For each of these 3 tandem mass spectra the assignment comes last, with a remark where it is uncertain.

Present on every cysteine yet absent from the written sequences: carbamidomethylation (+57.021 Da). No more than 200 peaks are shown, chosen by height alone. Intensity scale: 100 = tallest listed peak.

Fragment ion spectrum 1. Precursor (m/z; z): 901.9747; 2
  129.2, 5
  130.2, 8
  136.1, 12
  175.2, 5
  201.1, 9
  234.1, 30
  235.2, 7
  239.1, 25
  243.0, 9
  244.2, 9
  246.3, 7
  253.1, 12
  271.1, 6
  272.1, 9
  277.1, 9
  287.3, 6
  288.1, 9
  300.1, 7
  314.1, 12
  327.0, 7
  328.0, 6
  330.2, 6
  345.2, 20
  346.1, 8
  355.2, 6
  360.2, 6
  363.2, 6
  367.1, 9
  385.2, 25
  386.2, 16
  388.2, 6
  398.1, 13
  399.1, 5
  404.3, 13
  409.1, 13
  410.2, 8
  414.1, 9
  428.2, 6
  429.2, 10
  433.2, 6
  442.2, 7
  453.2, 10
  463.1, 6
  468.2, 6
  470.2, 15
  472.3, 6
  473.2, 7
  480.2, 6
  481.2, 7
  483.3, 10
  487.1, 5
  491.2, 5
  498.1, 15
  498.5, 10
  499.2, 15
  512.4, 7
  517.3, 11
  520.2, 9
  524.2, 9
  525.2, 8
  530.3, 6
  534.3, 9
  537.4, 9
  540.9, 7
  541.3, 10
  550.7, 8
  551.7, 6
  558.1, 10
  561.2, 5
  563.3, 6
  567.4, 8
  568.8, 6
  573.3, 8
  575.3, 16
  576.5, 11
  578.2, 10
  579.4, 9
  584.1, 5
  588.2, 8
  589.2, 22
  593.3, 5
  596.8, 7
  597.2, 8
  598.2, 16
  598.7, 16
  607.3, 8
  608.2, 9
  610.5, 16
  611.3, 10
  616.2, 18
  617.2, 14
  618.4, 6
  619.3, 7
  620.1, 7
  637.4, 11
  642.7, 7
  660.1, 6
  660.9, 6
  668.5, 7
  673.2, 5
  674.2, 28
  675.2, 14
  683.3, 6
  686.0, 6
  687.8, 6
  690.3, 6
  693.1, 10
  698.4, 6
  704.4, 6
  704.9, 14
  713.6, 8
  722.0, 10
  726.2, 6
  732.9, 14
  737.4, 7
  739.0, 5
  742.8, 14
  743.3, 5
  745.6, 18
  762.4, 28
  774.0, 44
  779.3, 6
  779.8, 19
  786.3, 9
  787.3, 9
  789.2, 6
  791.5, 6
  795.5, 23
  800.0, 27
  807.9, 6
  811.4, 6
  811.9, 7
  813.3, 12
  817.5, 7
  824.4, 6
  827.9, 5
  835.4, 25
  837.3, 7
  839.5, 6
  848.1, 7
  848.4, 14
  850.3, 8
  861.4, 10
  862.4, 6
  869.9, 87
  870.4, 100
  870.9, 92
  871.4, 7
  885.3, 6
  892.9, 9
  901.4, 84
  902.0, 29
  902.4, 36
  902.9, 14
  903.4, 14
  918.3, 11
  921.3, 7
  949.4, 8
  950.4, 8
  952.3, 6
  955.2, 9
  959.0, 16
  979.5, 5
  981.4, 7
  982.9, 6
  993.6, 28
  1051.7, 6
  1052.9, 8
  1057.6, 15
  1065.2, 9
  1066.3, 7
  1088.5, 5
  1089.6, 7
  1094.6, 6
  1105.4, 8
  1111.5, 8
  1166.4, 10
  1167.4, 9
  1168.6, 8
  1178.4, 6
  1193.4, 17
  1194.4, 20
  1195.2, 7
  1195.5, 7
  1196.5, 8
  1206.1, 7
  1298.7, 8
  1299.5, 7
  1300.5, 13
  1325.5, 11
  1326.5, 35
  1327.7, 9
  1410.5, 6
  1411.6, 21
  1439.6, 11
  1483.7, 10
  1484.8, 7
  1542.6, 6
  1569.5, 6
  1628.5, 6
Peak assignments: none made
Possible peptides: no confident match
Observed mass: 1801.935 Da

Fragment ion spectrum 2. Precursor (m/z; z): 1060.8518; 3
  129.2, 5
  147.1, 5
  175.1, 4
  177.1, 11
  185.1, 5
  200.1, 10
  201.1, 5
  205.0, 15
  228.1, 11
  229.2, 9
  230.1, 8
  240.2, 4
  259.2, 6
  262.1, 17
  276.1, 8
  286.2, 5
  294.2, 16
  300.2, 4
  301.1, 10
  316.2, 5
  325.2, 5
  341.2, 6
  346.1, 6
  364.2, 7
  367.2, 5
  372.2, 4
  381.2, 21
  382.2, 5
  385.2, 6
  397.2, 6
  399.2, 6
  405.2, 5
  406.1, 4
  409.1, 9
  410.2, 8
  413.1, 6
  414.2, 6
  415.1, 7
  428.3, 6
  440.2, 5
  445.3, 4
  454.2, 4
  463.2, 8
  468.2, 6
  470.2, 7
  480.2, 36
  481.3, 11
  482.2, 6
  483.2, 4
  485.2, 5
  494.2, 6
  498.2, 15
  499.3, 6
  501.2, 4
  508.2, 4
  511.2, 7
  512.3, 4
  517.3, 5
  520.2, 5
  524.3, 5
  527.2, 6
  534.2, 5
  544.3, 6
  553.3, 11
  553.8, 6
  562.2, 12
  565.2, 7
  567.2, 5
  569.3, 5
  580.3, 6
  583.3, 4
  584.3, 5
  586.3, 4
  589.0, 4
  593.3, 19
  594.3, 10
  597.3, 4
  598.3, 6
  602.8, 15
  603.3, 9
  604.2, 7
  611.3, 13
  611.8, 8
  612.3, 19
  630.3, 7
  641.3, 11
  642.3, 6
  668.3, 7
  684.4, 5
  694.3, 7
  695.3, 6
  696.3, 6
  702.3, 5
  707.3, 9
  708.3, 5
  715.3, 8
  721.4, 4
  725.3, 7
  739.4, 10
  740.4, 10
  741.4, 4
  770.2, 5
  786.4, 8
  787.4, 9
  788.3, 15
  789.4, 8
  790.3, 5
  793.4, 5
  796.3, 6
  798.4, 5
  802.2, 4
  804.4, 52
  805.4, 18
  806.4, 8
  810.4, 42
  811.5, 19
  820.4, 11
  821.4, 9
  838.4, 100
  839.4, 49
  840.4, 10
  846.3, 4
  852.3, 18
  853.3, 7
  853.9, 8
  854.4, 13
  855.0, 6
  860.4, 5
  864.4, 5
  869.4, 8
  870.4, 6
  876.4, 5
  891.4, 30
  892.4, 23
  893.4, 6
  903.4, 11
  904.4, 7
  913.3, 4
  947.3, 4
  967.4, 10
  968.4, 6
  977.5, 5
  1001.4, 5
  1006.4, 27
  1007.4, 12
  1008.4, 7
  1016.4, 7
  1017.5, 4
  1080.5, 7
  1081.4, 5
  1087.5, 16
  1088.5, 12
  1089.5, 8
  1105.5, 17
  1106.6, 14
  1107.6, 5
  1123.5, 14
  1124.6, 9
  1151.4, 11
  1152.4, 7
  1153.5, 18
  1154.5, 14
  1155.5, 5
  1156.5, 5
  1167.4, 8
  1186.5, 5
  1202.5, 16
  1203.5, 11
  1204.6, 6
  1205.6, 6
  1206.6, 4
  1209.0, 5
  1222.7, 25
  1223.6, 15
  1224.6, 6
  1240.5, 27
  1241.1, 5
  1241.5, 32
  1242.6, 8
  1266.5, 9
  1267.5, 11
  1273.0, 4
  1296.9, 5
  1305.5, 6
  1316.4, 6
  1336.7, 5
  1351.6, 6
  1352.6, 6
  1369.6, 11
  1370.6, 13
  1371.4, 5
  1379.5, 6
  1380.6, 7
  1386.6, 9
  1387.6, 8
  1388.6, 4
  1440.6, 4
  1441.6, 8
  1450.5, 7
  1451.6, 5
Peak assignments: none made
Possible peptides: unassigned
Observed mass: 3179.534 Da

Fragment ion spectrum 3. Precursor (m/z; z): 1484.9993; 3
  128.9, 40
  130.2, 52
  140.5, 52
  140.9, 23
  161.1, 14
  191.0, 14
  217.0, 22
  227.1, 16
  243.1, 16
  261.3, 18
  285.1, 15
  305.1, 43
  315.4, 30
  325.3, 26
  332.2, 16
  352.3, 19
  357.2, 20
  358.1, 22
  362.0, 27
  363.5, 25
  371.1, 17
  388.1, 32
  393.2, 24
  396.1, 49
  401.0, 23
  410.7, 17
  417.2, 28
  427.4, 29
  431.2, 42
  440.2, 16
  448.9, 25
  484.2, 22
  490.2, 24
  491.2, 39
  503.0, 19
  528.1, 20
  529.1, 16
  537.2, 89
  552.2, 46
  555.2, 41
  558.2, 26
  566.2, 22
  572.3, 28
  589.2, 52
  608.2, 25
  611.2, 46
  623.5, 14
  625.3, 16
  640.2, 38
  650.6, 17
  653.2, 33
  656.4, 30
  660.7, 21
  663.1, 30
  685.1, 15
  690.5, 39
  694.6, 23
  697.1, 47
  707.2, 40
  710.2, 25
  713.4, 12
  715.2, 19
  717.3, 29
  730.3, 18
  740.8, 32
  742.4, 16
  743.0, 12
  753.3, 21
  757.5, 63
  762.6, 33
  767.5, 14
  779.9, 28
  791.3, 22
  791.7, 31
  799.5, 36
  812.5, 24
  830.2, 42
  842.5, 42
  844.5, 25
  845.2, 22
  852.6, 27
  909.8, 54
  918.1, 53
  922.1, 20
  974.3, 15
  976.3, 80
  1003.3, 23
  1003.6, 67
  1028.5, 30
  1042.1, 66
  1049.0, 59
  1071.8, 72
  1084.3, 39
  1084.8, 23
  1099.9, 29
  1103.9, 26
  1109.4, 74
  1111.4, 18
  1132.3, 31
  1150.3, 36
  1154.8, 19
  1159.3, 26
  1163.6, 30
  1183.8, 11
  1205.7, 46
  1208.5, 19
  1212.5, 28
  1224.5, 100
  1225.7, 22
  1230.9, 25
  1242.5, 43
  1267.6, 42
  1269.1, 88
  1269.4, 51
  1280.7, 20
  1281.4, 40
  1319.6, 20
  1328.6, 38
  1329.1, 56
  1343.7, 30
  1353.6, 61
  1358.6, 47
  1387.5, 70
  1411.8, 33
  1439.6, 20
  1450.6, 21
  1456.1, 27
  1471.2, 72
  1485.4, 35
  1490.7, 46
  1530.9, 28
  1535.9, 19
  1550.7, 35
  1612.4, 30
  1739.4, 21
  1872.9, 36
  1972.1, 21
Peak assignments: none made
Possible peptides: no reliable match
Observed mass: 4451.976 Da

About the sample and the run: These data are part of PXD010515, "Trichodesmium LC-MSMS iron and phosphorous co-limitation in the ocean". Sample from Trichodesmium erythraeum IMS101. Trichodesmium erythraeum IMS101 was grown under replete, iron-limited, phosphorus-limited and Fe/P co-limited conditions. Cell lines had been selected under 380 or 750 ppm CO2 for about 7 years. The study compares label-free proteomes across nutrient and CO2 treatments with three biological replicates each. Sample details: strain: IMS101. The protein sample was treated with trypsin for digestion. Note that the instrument was Orbitrap Fusion. Low-resolution MS/MS; allow 0.5 m/z on fragment masses.